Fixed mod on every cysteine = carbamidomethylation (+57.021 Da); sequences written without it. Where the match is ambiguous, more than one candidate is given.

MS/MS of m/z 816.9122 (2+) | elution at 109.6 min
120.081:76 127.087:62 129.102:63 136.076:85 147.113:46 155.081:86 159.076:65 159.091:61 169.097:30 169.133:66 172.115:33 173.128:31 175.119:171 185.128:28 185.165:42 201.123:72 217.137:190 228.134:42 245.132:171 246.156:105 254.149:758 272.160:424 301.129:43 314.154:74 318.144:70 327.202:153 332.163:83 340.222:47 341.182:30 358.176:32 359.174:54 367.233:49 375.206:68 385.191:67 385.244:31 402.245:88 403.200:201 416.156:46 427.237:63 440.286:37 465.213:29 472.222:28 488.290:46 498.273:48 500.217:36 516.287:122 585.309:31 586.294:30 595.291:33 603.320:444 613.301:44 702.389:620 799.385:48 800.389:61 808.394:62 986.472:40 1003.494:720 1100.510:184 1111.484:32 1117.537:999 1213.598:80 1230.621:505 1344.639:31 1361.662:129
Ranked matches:
#1 ASLMLNWDVSNGVAR | very high, 99%
PTMs: none; Chemical formula: C70H113N21O22S; Calculated monoisotopic mass: 1631.8090 Da; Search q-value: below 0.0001; Stretches of unproven order: A1-S2, W7-D8, G12-V13
What each peak is:
175.119 → y1
246.156 → y2
402.245 → y4
603.320 → y6
702.389 → y7
1003.494 → y9
1230.621 → y11
1361.662 → y12
159.076 → b2
272.160 → b3
403.200 → b4
516.287 → b5
1117.537 → b10
585.309 → y6-H2O
586.294 → y6-NH3
800.389 → y8-NH3
986.472 → y9-NH3
1213.598 → y11-NH3
1344.639 → y12-NH3
254.149 → b3-H2O
385.191 → b4-H2O
498.273 → b5-H2O
613.301 → b6-NH3
799.385 → b7-NH3
1100.510 → b10-NH3
375.206 → a4
488.290 → a5
808.394 → precursor-NH3^2+
173.128 → internal SL-CO
201.123 → internal SL
217.137 → internal LM-CO
228.134 → internal LN
245.132 → internal LM
301.129 → internal NW
314.154 → internal SLM-H2O
332.163 → internal SLM
359.174 → internal MLN
416.156 → internal NWD
159.091 → imm. W

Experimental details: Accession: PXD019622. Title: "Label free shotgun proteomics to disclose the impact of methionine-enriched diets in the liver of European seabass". Sample source (organism): Dicentrarchus labrax. The sample: material: liver; time: 85 days of feeding. enzyme=trypsin. The data come from Q Exactive.